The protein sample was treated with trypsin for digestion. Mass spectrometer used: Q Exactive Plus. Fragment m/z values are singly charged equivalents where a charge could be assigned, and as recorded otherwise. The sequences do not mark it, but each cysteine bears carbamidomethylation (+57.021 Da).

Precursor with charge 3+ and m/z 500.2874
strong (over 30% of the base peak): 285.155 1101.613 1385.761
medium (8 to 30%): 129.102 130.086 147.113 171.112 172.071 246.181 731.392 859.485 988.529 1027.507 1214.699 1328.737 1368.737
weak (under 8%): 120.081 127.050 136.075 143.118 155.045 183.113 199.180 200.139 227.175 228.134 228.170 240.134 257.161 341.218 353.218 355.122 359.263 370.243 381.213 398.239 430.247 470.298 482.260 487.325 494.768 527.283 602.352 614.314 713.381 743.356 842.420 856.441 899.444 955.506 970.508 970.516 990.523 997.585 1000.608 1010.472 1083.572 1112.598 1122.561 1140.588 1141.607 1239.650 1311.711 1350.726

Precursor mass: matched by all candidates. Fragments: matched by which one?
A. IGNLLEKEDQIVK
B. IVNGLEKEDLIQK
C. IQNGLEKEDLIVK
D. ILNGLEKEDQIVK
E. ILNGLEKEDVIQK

A
A count of matched b and y ions gives 18 for A, 2 for B, 6 for C, 16 for D and 13 for E.

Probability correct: 99%
Ions assigned:
ion	m/z
y1	147.11
y2	246.18
y3	359.26
y4	487.33
y5	602.35
y6	731.39
y7	859.49
y7^2	430.25
y8	988.53
y8^2	494.77
y9	1101.61
y10	1214.70
y11	1328.74
y12	1385.76
b2	171.11
b3	285.16
b4	398.24
b10	1140.59
y1-18	129.10
y1-17	130.09
y2-18	228.17
y4-17	470.30
y6-18	713.38
y8-18	970.52
y11-17	1311.71
y12-17	1368.74
b4-17	381.21
a2	143.12
a3	257.16
a4	370.24
a10	1112.60
internal-GN	172.07
internal-LL-28	199.18
internal-NL-28	200.14
internal-LL	227.18
internal-NL	228.13
internal-NLL	341.22